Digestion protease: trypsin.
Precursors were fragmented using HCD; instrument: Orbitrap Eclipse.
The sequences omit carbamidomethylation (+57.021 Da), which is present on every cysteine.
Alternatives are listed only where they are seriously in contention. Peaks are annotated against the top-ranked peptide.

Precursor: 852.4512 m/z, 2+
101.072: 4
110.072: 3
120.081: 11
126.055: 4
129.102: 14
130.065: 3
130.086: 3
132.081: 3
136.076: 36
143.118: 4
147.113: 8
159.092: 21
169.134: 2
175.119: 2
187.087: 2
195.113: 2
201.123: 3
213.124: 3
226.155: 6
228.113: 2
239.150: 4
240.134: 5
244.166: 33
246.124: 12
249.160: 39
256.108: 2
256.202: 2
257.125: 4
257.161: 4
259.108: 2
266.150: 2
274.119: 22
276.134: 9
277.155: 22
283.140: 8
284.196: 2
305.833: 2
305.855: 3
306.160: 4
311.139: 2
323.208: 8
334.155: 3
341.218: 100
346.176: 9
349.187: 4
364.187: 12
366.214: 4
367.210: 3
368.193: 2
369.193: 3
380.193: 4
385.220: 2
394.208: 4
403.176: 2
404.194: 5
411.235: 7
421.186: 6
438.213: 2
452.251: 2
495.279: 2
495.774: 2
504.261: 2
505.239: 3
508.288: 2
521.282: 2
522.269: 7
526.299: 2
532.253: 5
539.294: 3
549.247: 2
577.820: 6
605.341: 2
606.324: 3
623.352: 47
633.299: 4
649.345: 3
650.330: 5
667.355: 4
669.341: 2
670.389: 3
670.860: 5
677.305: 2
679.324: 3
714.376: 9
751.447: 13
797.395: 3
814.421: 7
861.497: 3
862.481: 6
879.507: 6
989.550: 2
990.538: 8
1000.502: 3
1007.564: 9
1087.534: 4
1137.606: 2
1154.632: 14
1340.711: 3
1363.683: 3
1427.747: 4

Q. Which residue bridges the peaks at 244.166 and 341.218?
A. Taking the difference yields 97.052, in agreement with proline (P), residue mass 97.053.

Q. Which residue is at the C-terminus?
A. It is lysine (K).

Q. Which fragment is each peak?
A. 101.072 -> Imm-Q | 129.102 -> y1-H2O | 130.086 -> y1-NH3 | 136.076 -> Imm-Y | 147.113 -> y1 | 159.092 -> Imm-W | 195.113 -> int. PP | 226.155 -> y2-H2O | 244.166 -> y2 | 249.160 -> a2 | 257.125 -> int. QQ | 257.161 -> int. QK | 277.155 -> b2 | 283.140 -> int. PGQ | 323.208 -> y3-H2O | 341.218 -> y3 | 380.193 -> int. PGQP | 385.220 -> int. QQK | 411.235 -> int. QKPG | 421.186 -> int. AWY | 452.251 -> y4-NH3 | 495.774 -> y9-NH3 2+ | 526.299 -> y5 | 549.247 -> int. AWYQ | 606.324 -> y6-NH3 | 623.352 -> y6 | 679.324 -> b5-H2O | 714.376 -> y12 2+ | 751.447 -> y7 | 862.481 -> y8-NH3 | 879.507 -> y8 | 990.538 -> y9-NH3 | 1007.564 -> y9 | 1363.683 -> b11 | 1427.747 -> y12

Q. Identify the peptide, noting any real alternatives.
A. YLAWYQQKPGQPPK (confident)

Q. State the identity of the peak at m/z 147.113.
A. The peak at m/z 147.113 comes from y1, that is, the last residue (K), charge 1+.